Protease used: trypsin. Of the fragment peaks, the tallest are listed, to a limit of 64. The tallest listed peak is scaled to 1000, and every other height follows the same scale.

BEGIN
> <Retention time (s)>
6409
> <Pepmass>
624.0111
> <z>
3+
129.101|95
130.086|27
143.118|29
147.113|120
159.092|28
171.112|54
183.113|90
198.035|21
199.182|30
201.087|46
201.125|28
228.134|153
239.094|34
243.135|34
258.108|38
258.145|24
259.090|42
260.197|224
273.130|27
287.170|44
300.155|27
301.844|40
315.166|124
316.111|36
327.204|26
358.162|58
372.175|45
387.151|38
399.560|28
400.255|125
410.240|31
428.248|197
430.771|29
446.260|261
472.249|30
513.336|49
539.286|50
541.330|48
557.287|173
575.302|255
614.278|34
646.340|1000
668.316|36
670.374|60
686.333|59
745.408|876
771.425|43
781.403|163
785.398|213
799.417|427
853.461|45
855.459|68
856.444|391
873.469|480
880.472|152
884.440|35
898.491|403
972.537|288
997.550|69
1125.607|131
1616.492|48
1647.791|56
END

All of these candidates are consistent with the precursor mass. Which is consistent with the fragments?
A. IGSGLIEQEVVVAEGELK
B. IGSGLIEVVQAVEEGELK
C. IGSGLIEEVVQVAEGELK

Best fit: C

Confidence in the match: very high, 99%
Peaks accounted for:
m/z 129.10: y1-18
m/z 130.09: y1-17
m/z 143.12: a2
m/z 147.11: y1
m/z 171.11: b2
m/z 201.09: int AE
m/z 228.13: int VQ
m/z 243.14: int IE
m/z 258.11: int AEG
m/z 258.15: b3
m/z 259.09: int EE
m/z 260.20: y2
m/z 287.17: a4
m/z 300.16: int VAE
m/z 315.17: b4
m/z 316.11: int EGE
m/z 327.20: int VVQ
m/z 358.16: int EEV
m/z 372.18: int IEE
m/z 387.15: int AEGE
m/z 400.26: a5
m/z 410.24: b5-18
m/z 428.25: b5
m/z 446.26: y4
m/z 513.34: a6
m/z 541.33: b6
m/z 557.29: y5-18
m/z 575.30: y5
m/z 646.34: y6
m/z 670.37: b7
m/z 745.41: y7
m/z 771.43: a8
m/z 781.40: b8-18
m/z 799.42: b8
m/z 855.46: y8-18
m/z 856.44: y8-17
m/z 873.47: y8
m/z 880.47: b9-18
m/z 898.49: b9
m/z 972.54: y9
m/z 997.55: b10
m/z 1125.61: b11